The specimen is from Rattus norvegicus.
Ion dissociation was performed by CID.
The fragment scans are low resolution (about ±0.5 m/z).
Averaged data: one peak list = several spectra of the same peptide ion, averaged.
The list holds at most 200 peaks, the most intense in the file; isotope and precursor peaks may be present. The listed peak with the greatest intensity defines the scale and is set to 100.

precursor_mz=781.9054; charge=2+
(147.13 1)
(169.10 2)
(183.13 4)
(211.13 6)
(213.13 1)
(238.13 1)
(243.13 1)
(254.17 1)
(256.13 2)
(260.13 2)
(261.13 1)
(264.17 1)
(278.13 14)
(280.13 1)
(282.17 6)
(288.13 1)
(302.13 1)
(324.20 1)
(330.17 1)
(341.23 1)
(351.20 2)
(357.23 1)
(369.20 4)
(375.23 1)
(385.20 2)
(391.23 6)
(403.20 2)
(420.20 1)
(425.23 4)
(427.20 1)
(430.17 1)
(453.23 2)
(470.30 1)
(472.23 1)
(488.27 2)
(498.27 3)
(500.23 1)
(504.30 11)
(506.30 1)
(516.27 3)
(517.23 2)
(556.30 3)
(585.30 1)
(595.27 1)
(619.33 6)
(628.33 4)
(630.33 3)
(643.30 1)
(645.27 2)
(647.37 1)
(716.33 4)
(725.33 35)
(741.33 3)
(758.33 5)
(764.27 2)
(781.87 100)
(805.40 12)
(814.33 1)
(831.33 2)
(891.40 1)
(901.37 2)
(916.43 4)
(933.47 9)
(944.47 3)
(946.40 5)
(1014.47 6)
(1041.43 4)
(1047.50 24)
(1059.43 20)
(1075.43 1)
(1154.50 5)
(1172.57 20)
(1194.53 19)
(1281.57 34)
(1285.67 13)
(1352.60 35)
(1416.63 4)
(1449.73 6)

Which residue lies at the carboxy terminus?
Lysine (K).

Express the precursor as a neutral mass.
First m/z − 1.00728, then × 2: 1561.796 Da.

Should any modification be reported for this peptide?
None to report.

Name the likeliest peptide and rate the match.
LPASFNQWDLIMK
Confidence in the match: 99%

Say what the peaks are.
147.13 = y1, 183.13 = a2, 211.13 = b2, 254.17 = a3, 260.13 = y2-H2O, 264.17 = b3-H2O, 278.13 = y2, 282.17 = b3, 341.23 = a4, 351.20 = b4-H2O, 369.20 = b4, 391.23 = y3, 403.20 = y6^2, 488.27 = a5, 498.27 = b5-H2O, 504.30 = y4, 516.27 = b5, 619.33 = y5, 630.33 = b6, 716.33 = y12-H2O^2, 725.33 = y12^2, 741.33 = b7-NH3, 758.33 = b7, 805.40 = y6, 933.47 = y7, 944.47 = b8, 1041.43 = b9-H2O, 1047.50 = y8, 1059.43 = b9, 1154.50 = b10-H2O, 1172.57 = b10, 1194.53 = y9, 1281.57 = y10, 1285.67 = b11, 1352.60 = y11, 1416.63 = b12, 1449.73 = y12

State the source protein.
NXPE family member 4 (Nxpe4, Q5XI89), residues 38 to 50.